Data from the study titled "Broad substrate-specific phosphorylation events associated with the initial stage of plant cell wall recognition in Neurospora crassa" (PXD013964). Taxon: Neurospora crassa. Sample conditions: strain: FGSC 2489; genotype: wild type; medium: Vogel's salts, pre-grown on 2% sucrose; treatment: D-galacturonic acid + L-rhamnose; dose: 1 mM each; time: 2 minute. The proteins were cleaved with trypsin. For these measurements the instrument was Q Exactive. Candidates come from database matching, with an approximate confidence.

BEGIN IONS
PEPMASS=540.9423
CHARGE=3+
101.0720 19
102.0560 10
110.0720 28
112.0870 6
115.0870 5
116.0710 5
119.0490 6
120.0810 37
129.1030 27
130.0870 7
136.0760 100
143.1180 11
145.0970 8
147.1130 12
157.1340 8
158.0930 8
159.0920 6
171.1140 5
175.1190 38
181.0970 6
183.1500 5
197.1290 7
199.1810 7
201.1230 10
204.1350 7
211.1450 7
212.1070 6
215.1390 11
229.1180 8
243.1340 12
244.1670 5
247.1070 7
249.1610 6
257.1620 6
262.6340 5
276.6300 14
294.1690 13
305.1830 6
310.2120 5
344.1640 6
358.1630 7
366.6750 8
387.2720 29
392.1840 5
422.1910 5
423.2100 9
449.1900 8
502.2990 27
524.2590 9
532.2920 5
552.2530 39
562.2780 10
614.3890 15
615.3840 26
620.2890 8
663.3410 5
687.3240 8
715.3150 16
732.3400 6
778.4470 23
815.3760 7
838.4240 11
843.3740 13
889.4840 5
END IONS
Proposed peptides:
  RHEEYQYLDLVR (very strong)
Theoretical neutral mass: 1619.8056 Da
Mass error: -0.3 ppm
Bond coverage: 9 of 11
Order taken from the database: R1-H2, L10-V11
Explained peaks: imm Q = 101.0720, imm E = 102.0560, imm H = 110.0720, imm R-NH3 = 112.0870, imm Y = 136.0760, y1-NH3 = 158.0930, y1 = 175.1190, internal LD-CO = 201.1230, b3^2+ = 212.1070, internal LD = 229.1180, y2-NH3 = 257.1620, b4^2+ = 276.6300, b2 = 294.1690, b5^2+ = 358.1630, y3 = 387.2720, internal YLD = 392.1840, b6^2+ = 422.1910, b3 = 423.2100, y4 = 502.2990, a4 = 524.2590, b4 = 552.2530, y5 = 615.3840, a5 = 687.3240, b5 = 715.3150, y6 = 778.4470, a6 = 815.3760, b6 = 843.3740, y7-NH3 = 889.4840